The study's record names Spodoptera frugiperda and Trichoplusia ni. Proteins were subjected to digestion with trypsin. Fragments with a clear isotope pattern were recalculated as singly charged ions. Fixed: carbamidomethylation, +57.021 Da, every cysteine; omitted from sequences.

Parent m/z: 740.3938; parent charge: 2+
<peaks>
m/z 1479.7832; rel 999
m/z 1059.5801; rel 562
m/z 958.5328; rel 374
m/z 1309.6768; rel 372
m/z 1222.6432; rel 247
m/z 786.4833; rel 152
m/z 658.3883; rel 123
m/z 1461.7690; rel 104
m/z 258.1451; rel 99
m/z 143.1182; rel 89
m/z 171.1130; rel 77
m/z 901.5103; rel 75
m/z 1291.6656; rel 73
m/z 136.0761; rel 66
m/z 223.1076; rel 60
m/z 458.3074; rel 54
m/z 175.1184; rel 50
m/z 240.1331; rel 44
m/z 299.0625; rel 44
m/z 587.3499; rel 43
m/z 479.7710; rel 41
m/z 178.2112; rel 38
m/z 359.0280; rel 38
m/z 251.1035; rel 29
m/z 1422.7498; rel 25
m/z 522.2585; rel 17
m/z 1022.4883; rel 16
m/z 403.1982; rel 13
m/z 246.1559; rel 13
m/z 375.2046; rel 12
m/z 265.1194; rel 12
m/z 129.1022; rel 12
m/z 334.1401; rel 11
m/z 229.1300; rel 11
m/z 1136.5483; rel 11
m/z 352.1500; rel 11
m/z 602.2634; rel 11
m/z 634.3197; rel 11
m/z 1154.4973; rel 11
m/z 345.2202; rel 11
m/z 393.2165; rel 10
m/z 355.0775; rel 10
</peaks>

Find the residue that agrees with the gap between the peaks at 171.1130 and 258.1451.
The interval measures 87.0321 and matches serine (S), residue mass 87.0320.

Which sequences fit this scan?
GLSYTGDKAELVAR
Certainty: 0.99
Close rivals: nothing close

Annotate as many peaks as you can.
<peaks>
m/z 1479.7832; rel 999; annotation parent
m/z 1059.5801; rel 562; annotation y10
m/z 958.5328; rel 374; annotation y9
m/z 1309.6768; rel 372; annotation y12
m/z 1222.6432; rel 247; annotation y11
m/z 786.4833; rel 152; annotation y7
m/z 658.3883; rel 123; annotation y6
m/z 1461.7690; rel 104; annotation ?
m/z 258.1451; rel 99; annotation b3
m/z 143.1182; rel 89; annotation a2
m/z 171.1130; rel 77; annotation b2
m/z 901.5103; rel 75; annotation y8
m/z 1291.6656; rel 73; annotation y12-H2O
m/z 136.0761; rel 66; annotation imm(Y)
m/z 223.1076; rel 60; annotation internal-SY-CO
m/z 458.3074; rel 54; annotation y4
m/z 175.1184; rel 50; annotation y1
m/z 240.1331; rel 44; annotation b3-H2O
m/z 299.0625; rel 44; annotation ?
m/z 587.3499; rel 43; annotation y5
m/z 479.7710; rel 41; annotation y9++
m/z 178.2112; rel 38; annotation ?
m/z 359.0280; rel 38; annotation ?
m/z 251.1035; rel 29; annotation internal-SY
m/z 1422.7498; rel 25; annotation y13
m/z 522.2585; rel 17; annotation b5
m/z 1022.4883; rel 16; annotation b10
m/z 403.1982; rel 13; annotation b4-H2O
m/z 246.1559; rel 13; annotation y2
m/z 375.2046; rel 12; annotation ?
m/z 265.1194; rel 12; annotation internal-YT
m/z 129.1022; rel 12; annotation ?
m/z 334.1401; rel 11; annotation internal-SYT-H2O
m/z 229.1300; rel 11; annotation y2-NH3
m/z 1136.5483; rel 11; annotation ?
m/z 352.1500; rel 11; annotation internal-SYT
m/z 602.2634; rel 11; annotation ?
m/z 634.3197; rel 11; annotation ?
m/z 1154.4973; rel 11; annotation ?
m/z 345.2202; rel 11; annotation ?
m/z 393.2165; rel 10; annotation ?
m/z 355.0775; rel 10; annotation ?
</peaks>

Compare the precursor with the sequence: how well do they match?
That is an error of +0.1 ppm, since the calculated m/z is 740.3937.

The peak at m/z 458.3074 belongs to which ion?
It is y4 at m/z 458.3074: the last 4 residues (LVAR), charge 1+.

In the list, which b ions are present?
b2, b3, b5 and b10.